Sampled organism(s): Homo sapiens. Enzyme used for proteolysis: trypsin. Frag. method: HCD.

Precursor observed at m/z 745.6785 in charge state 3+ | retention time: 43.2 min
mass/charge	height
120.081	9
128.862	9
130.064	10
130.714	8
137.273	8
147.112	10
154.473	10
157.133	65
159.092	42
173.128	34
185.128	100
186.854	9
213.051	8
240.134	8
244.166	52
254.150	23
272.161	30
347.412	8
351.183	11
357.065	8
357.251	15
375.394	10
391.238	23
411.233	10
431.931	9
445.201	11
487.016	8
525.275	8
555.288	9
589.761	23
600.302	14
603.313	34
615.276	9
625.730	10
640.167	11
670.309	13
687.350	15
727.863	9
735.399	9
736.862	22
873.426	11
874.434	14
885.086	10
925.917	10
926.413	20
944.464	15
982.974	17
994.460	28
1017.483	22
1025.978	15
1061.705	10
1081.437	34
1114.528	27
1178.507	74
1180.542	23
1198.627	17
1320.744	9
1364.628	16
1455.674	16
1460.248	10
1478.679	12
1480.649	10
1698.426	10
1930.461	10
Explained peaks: 147.112 is y1 | 244.166 is y2 | 391.238 is y3 | 603.313 is y5 | 1081.437 is y9 | 1178.507 is y10 | 589.761 is y10^2 | 925.917 is y15^2 | 185.128 is b2 | 272.161 is b3 | 254.150 is b3-H2O | 670.309 is b12-NH3^2 | 157.133 is a2 | 120.081 is immonium F | 159.092 is immonium W | 926.413 is y15^2 iso1
Putative peptide: LASIDEKNWPSDEM[Oxidation]PDFPK
Confidence in the match: 99%
Molecular formula: C99H147N23O34S | Bond coverage: 9 of 18 | From protein: Rho GTPase-activating protein 1 (ARHGAP1, Q07960) | Taxon: Homo sapiens | Measured neutral mass: 2234.014 Da